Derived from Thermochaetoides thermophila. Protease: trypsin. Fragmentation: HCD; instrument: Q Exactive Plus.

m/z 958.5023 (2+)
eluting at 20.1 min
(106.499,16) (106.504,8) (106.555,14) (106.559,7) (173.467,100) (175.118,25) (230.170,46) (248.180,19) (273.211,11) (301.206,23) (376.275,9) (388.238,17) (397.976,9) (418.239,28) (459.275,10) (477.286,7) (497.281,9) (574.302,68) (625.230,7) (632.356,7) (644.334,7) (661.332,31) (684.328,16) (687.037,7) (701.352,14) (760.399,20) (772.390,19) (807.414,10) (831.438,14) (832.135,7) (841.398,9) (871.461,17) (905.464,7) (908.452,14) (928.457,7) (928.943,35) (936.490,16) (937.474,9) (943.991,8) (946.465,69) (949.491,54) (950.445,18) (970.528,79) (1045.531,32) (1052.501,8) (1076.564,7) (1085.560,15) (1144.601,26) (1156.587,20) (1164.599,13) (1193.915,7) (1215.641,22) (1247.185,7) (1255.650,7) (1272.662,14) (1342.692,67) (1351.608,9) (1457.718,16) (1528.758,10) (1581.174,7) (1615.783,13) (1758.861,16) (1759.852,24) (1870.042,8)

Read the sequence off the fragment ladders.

In neutral form, the 2+ precursor at m/z 958.5023 has a mass of 1914.990 Da.

y series read C-terminus first; origin at water plus a proton (19.018):
y1 175.118: +156.100 = R
y 418.239: +243.121 = a gap, perhaps R + S
y 644.334: +226.095 = a gap, perhaps E + P
y 701.352: +57.018 = G
y 772.390: +71.038 = A
y 871.461: +99.071 = V
y 970.528: +99.067 = V
y 1085.560: +115.032 = D
y 1156.587: +71.027 = A
y 1255.650: +99.063 = V
y 1342.692: +87.042 = S
y 1457.718: +115.026 = D
y 1528.758: +71.040 = A
y 1615.783: +87.025 = S
Last y ion to whole peptide (MH+): 300.21 = A with the terminal +229.16

In the b series, reading runs from the N-terminus and begins at a proton (1.007):
b1 301.206: +300.199 = A with the terminal +229.16
b2 388.238: +87.032 = S
b3 459.275: +71.037 = A
b4 574.302: +115.027 = D
b5 661.332: +87.030 = S
b6 760.399: +99.067 = V
b7 831.438: +71.039 = A
b8 946.465: +115.027 = D
b9 1045.531: +99.066 = V
b10 1144.601: +99.070 = V
b11 1215.641: +71.040 = A
b12 1272.662: +57.021 = G

The steps fix [TMT6plex]-ASADSVADVVAG{226.095}{243.121}R, where a mass stands for residues that they leave open.

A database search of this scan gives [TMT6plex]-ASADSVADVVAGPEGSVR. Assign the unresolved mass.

The gap of 226.095 is PE, calculated 226.095.
The gap of 243.121 is GSV, calculated 243.122.
Its calculated mass is 1914.985 Da, and the precursor gives 1914.990.

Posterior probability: 99%
Ion assignments: 175.118 = y1, 418.239 = y4, 644.334 = y6, 701.352 = y7, 772.390 = y8, 871.461 = y9, 970.528 = y10, 1085.560 = y11, 1156.587 = y12, 1255.650 = y13, 1342.692 = y14, 1457.718 = y15, 1528.758 = y16, 1615.783 = y17, 301.206 = b1, 388.238 = b2, 459.275 = b3, 574.302 = b4, 661.332 = b5, 760.399 = b6, 831.438 = b7, 946.465 = b8, 1045.531 = b9, 1144.601 = b10, 1215.641 = b11, 1272.662 = b12, 684.328 = y7-NH3, 928.457 = b8-H2O, 273.211 = a1, 949.491 = parent-H2O++, 230.170 = tag ion